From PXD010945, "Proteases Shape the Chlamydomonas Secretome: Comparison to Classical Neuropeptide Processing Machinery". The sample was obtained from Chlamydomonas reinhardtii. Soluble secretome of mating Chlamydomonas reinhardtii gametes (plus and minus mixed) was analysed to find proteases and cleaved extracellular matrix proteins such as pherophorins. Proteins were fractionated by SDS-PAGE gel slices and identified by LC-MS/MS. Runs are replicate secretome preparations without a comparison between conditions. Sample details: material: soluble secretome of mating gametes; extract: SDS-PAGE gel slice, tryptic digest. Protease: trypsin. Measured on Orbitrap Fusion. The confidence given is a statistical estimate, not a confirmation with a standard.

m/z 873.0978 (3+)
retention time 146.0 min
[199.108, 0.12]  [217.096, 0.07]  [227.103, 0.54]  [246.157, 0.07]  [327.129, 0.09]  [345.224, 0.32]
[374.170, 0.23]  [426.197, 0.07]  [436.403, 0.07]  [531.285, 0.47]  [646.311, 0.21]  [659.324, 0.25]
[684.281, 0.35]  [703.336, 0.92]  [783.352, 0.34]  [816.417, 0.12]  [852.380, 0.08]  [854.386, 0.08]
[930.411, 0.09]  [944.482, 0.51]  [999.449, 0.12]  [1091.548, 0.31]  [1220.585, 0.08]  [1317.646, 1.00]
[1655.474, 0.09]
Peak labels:
mz,ion
246.16,y2 +AR
345.22,y3 +V
531.29,y5 +AD
646.31,y6 +D
703.34,y7 +G
816.42,y8 +L
944.48,y10 +AG
1091.55,y11 +F
1220.59,y12 +E
1317.65,y13 +P
659.32,y13^2
199.11,int. PE-CO
227.10,int. PE
327.13,int. PDN
374.17,int. PEF
426.20,int. PDNV
684.28,int. PDNVEE
Suggested sequence: AIPDNVEEVFSVPEFAGLGDADVAR
Estimated confidence: 90%
Modifications: none
Precursor mass error: +0.3 ppm
Intensity explained: 86%
Measured neutral mass: 2616.272 Da